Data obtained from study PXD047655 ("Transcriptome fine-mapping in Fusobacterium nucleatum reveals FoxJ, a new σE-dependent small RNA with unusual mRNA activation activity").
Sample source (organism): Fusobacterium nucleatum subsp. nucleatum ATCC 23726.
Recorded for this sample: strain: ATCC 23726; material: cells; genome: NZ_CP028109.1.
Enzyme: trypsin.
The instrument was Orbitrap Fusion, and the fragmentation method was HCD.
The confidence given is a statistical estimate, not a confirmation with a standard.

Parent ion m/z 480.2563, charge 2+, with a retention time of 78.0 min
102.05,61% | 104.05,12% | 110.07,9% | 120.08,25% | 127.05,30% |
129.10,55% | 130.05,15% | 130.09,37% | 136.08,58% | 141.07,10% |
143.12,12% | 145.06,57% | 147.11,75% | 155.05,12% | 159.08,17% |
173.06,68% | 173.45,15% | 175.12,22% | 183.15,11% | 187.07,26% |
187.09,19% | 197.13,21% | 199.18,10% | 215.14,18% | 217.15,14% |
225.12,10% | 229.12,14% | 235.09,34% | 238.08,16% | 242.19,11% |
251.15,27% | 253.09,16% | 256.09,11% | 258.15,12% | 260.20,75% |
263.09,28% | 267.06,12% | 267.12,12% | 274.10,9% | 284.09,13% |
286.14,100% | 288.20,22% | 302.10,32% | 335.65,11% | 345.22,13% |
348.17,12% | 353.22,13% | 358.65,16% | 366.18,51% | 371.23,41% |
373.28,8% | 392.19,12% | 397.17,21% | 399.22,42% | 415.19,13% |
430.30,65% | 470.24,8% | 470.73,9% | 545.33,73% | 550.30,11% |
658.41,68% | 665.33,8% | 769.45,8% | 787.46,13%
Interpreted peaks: 102.05 immonium E, 129.10 y1-H2O, 130.09 y1-NH3, 145.06 a2, 147.11 y1, 155.05 b2-H2O, 173.06 b2, 242.19 y2-H2O, 260.20 y2, 274.10 a3, 284.09 b3-H2O, 286.14 LDG internal, 302.10 b3, 373.28 y3, 397.17 b4-H2O, 399.22 LDGL internal, 430.30 y4, 545.33 y5, 658.41 y6, 769.45 y7-H2O, 787.46 y7
Peptide: DGELDGLIK (near certain)
Modifications: none | Precursor mass error: +1.0 ppm | Matched intensity: 54% | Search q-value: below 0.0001 | Protein: MORN repeat protein (HMPREF0397_0588, D5RBK3) | Position in protein: 118-126 | Species: Fusobacterium nucleatum | Neutral mass: 958.498 Da | Residues the ladder does not order: D1-G2